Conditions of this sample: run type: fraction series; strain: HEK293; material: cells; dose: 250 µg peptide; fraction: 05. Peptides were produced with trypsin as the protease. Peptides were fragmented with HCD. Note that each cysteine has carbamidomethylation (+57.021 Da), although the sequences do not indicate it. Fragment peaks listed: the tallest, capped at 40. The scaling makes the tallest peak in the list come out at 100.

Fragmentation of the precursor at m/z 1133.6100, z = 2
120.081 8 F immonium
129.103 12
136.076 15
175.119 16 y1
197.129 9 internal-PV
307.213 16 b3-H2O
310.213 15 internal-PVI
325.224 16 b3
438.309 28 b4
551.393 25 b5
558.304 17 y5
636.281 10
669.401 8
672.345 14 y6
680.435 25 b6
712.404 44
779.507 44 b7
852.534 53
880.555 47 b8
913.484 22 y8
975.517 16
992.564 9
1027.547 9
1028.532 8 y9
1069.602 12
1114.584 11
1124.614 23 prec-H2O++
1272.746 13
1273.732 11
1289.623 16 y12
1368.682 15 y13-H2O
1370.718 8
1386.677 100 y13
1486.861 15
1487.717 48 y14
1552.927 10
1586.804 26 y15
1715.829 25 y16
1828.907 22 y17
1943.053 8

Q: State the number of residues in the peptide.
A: It has 21 residues.

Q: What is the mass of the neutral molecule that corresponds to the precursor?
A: 2265.205 Da, calculated as (m/z − 1.00728) × 2.

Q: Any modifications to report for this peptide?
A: Nope.

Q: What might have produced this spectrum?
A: KPVILEVTPGGFDQINPATNR [99%]